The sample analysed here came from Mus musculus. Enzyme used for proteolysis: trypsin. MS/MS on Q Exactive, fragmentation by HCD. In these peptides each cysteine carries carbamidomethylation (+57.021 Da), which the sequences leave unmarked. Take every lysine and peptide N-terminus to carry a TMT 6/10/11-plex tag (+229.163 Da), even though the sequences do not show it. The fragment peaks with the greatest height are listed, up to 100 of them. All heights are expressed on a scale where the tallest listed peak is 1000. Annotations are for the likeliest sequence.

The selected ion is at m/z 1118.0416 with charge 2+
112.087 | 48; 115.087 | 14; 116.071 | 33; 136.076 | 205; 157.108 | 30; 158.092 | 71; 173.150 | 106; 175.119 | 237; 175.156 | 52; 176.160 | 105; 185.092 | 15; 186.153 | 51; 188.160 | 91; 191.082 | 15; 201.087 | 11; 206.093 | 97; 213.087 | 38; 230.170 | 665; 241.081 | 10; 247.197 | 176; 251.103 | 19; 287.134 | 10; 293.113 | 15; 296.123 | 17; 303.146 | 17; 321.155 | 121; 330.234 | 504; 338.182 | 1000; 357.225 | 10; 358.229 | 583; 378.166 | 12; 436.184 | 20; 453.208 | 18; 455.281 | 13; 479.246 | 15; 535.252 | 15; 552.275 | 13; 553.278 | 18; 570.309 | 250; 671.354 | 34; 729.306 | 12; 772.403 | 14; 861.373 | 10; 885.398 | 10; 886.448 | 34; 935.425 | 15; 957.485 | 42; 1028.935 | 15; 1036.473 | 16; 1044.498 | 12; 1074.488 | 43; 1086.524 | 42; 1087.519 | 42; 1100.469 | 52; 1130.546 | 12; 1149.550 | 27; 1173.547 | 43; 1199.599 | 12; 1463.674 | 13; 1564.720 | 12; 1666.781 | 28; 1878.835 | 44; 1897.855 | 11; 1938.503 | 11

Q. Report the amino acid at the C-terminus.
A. Arginine (R)

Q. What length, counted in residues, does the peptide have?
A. 18 amino acid residues.

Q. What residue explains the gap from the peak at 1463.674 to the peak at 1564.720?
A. The two peaks differ by 101.046; this matches threonine (T), residue mass 101.048.

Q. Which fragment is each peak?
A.
175.12 → y1
338.18 → y2
453.21 → y3
552.28 → y4
935.43 → y7
1036.47 → y8
1149.55 → y9
1463.67 → y13
1564.72 → y14
358.23 → b1
455.28 → b2
570.31 → b3
671.35 → b4
772.40 → b5
886.45 → b7
957.49 → b8
1086.52 → b9
1199.60 → b10
157.11 → y1-18
158.09 → y1-17
321.16 → y2-17
436.18 → y3-17
535.25 → y4-17
861.37 → y6-17
553.28 → b3-17
1666.78 → b14-17
330.23 → a1
185.09 → internal-PD-28
201.09 → internal-AE
213.09 → internal-PD
287.13 → internal-TGGA
378.17 → internal-YVN(deam)
112.09 → imm. R-17
136.08 → imm. Y
230.17 → cleaved tag
1087.52 → b9 M+1

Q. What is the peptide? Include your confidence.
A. QPDTTGGAEITGYYVN(deam)YR
Reliability: very strong, 99%

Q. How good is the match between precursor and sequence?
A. The theoretical value, m/z 1118.0420, yields a relative error of -0.4 ppm.

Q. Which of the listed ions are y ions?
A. y1, y2, y3, y4, y7, y8, y9, y13 and y14.

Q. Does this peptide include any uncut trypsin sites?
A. Zero missed sites.